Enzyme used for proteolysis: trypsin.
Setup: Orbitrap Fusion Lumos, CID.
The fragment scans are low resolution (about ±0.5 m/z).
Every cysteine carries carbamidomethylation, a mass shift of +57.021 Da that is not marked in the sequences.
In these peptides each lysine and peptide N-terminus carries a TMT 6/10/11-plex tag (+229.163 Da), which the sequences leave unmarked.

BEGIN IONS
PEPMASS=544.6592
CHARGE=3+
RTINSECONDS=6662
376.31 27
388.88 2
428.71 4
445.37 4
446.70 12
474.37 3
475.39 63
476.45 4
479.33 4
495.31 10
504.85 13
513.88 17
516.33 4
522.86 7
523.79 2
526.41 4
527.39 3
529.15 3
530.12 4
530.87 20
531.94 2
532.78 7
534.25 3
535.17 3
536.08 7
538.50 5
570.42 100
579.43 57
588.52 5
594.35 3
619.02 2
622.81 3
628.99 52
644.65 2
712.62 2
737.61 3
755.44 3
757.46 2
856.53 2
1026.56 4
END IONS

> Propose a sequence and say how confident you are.
SDDPIVTSLVK 0.99

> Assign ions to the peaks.
- y1, 376.31
- y5²⁺, 388.88
- y2, 475.39
- y2 iso1, 476.45
- b7²⁺, 479.33
- y7²⁺, 495.31
- b8-H2O²⁺, 513.88
- b8²⁺, 522.86
- y3-H2O or b9-H2O²⁺, 570.42
- b9²⁺, 579.43
- y3, 588.52
- b10²⁺, 628.99
- b5, 757.46
- b6, 856.53
- b8-H2O, 1026.56